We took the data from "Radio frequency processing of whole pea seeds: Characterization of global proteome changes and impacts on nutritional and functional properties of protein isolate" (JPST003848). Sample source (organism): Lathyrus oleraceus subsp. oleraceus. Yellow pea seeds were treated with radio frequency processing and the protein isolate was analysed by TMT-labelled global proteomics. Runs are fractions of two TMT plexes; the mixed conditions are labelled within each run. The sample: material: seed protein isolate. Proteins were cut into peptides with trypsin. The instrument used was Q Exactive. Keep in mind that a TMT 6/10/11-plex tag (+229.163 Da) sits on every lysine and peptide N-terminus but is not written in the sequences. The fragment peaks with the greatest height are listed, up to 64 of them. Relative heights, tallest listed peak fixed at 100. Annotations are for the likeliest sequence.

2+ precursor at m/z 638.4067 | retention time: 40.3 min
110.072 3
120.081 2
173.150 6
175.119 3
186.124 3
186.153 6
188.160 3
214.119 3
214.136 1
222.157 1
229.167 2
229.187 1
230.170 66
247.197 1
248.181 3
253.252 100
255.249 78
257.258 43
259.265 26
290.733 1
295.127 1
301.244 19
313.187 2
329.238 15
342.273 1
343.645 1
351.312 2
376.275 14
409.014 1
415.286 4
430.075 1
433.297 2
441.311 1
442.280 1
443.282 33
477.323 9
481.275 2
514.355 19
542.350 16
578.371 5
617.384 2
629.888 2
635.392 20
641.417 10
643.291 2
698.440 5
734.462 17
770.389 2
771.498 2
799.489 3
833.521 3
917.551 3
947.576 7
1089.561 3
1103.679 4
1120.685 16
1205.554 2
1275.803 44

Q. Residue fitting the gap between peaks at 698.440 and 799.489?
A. It works out to 101.049, which fits threonine (T) (residue mass 101.048).

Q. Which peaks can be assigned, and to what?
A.
m/z 230.170: cleaved tag
m/z 301.244: a1
m/z 313.187: int(NVV)
m/z 329.238: b1
m/z 376.275: y1
m/z 415.286: a2
m/z 443.282: b2
m/z 477.323: y2
m/z 514.355: a3
m/z 542.350: b3
m/z 578.371: y3
m/z 617.384: y4-H2O
m/z 629.888: prec-NH3++
m/z 635.392: y4
m/z 641.417: b4
m/z 698.440: b5
m/z 734.462: y5
m/z 799.489: b6
m/z 833.521: y6
m/z 947.576: y7
m/z 1275.803: prec

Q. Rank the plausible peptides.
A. VNVVGTTK
Posterior probability: 0.99

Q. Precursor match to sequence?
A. The computed m/z is 638.4055; the error is therefore +1.9 ppm.

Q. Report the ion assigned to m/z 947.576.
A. The annotation at m/z 947.576 is y7, which stands for the last 7 residues (NVVGTTK), charge 1+.

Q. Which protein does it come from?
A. Very-long-chain 3-oxoacyl-CoA reductase 1 (KIW84_052811, A0A9D4WR45, Pisum sativum), residues 164 to 171.